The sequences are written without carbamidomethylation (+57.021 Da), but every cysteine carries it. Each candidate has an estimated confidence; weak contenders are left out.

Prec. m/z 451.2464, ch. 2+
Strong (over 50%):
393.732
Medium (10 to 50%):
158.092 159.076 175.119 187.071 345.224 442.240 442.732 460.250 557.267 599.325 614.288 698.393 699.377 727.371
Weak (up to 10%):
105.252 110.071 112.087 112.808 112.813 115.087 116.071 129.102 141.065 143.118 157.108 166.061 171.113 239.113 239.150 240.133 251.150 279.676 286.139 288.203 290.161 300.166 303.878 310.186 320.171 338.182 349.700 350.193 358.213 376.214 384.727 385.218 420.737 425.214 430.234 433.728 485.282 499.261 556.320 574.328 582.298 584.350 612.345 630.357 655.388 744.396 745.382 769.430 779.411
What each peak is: 175.119 [y1 +R]; 288.203 [y2 +L]; 345.224 [y3 +G]; 460.250 [y4 +D]; 358.213 [y6++ +VR]; 393.732 [y7++ +A]; 187.071 [b2 +DA]; 286.139 [b3 +V]; 442.240 [b4 +R]; 557.267 [b5 +D]; 614.288 [b6 +G]; 727.371 [b7 +L]; 157.108 [y1-H2O]; 158.092 [y1-NH3]; 599.325 [y5-NH3]; 300.166 [y5-NH3++]; 698.393 [y6-NH3]; 349.700 [y6-NH3++]; 769.430 [y7-NH3]; 384.727 [y7-H2O++]; 385.218 [y7-NH3++]; 425.214 [b4-NH3]; 159.076 [a2]; 699.377 [a7]; 442.732 [parent-NH3++]; 143.118 [internal AV-CO]; 171.113 [internal AV]; 112.087 [imm. R-NH3]
Likeliest peptide: DAVRDGLR
Confidence: 99%
Chemical formula: C36H64N14O13
Calculated monoisotopic mass: 900.4777 Da
Error: +0.6 ppm
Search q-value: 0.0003
Protein: T-complex protein 1 subunit zeta (CCT6A, P40227)
Observed mass: 900.478 Da
Residues the ladder does not order: none

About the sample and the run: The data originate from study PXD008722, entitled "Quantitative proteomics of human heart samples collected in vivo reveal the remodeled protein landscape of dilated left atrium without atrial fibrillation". Material from Homo sapiens was analysed. Sample details: material: right atrium biopsy; clinical group: mitral valve regurgitation; fraction: 10. Peptides were produced with trypsin as the protease. Fragmentation: HCD; instrument: Q Exactive.